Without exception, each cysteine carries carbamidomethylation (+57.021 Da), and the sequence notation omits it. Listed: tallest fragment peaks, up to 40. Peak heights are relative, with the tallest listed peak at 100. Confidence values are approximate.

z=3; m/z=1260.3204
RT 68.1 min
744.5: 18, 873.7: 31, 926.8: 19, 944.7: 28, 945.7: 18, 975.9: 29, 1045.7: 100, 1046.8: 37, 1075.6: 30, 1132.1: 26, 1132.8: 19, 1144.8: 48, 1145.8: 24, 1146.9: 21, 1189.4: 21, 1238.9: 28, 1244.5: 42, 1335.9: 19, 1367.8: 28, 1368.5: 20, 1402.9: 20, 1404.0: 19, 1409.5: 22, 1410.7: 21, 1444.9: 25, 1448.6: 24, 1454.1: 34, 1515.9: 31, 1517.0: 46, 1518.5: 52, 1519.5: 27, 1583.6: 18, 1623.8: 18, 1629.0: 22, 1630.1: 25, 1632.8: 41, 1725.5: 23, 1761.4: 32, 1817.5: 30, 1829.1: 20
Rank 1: LN(deam)GGAM(ox)RVPTPNVSLVDLVAELNQEVTAEEVNAALK
ID confidence: possible, 50%
Other candidates: LNGGAM(ox)RVPTPNVSLVDLVAELNQ(deam)EVTAEEVNAALK [unlikely, 10%]; LNGGAM(ox)RVPTPN(deam)VSLVDLVAELNQEVTAEEVNAALK [unlikely, 10%]; LNGGAM(ox)RVPTPNVSLVDLVAELN(deam)QEVTAEEVNAALK [unlikely, 5%]
Measured neutral mass: 3777.939 Da
Interpreted peaks (first sequence): 744.5 is y7 | 873.7 is y8 | 944.7 is y9 | 1045.7 is y10 | 1144.8 is y11 | 1515.9 is y14 | 1629.0 is y15 | 1829.1 is y17 | 926.8 is b18++ | 1367.8 is b26++ | 1454.1 is b28++ | 1518.5 is b29++ | 1409.5 is b27-H2O++ | 1444.9 is b28-H2O++ | 945.7 is y9 isotope | 1046.8 is y10 isotope | 1145.8 is y11 isotope | 1630.1 is y15 isotope

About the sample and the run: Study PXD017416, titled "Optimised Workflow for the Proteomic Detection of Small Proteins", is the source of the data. Taxonomy: Bacillus subtilis subsp. subtilis str. 168. Experimental condition: strain: 168 trp+; material: cells (intracellular proteins); extract: Lys-C digest; method: LTQ Orbitrap Elite, CID. The peptide ions were fragmented by CID. Low-resolution MS/MS; allow 0.5 m/z on fragment masses.